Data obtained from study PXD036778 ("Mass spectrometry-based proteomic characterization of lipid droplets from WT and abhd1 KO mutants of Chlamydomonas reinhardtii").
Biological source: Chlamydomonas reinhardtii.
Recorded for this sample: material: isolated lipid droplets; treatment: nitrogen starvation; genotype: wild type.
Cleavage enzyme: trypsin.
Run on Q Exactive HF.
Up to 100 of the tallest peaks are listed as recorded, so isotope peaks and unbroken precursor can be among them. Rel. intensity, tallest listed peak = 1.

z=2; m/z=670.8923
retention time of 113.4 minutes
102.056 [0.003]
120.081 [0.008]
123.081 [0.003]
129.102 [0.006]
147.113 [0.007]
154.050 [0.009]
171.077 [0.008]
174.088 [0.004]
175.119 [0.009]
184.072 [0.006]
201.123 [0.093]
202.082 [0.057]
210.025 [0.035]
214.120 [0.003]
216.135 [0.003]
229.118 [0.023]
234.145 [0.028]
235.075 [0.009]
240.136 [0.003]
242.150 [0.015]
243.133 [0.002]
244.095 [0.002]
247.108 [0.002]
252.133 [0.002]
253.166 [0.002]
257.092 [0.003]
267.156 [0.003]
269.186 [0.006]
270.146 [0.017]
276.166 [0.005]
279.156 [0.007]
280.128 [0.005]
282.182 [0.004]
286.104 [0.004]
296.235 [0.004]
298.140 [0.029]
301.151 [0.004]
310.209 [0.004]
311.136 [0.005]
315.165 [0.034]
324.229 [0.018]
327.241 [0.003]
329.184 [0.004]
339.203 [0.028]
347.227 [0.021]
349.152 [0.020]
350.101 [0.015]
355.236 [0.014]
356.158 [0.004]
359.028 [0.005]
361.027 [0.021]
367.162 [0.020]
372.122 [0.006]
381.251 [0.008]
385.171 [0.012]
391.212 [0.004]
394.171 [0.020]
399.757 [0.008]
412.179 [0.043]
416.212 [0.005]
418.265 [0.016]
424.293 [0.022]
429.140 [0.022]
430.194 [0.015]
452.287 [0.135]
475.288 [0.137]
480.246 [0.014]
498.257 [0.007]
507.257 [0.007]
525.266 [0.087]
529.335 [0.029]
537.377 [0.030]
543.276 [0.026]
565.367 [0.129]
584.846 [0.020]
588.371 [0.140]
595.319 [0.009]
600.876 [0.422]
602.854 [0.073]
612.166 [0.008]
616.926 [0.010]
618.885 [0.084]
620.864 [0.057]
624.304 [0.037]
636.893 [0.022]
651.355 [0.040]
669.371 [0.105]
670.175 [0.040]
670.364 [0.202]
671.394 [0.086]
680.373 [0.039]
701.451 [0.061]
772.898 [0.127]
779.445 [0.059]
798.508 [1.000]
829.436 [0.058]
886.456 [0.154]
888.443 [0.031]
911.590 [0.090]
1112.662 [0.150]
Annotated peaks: y_8+ (798.508) | y_11+ (1112.662) | y_6+ (588.371) | y_5+ (475.288) | internal PLIGA (452.287) | internal PLIGAI (565.367) | a_2+ (201.123) | y_9+ (911.590) | b_5-H2O+ (525.266) | y_7+ (701.451) | internal SN (202.082) | b_4-H2O+ (412.179) | internal SNL (315.165) | b_3-H2O+ (298.140) | y_2+ (234.145) | b_5+ (543.276) | b_2+ (229.118) | y_3+ (347.227) | internal LPL (324.229) | y_4+ (418.265) | b_4+ (430.194) | internal IGA (242.150) | internal LIGA (355.236) | y_8++ (399.757) | internal PLIG (381.251) | y_1+ (147.113) | y_1-H2O+ (129.102) | internal SN-H2O (184.072) | internal VSN (301.151) | internal SN-CO (174.088) | internal GAIS (329.184) | y_2-H2O+ (216.135) | a_1+ (102.056)
Peptide call: EVSNLPLIGAISK, 99%
PTMs: none; Formula: C60H105N15O19; Matched intensity: 53%; Backbone bonds with an ion: 10 of 12; From protein: Phospholipid/glycerol acyltransferase domain-containing protein (CHLRE_17g707300v5, A0A2K3CPD5); Organism: Chlamydomonas reinhardtii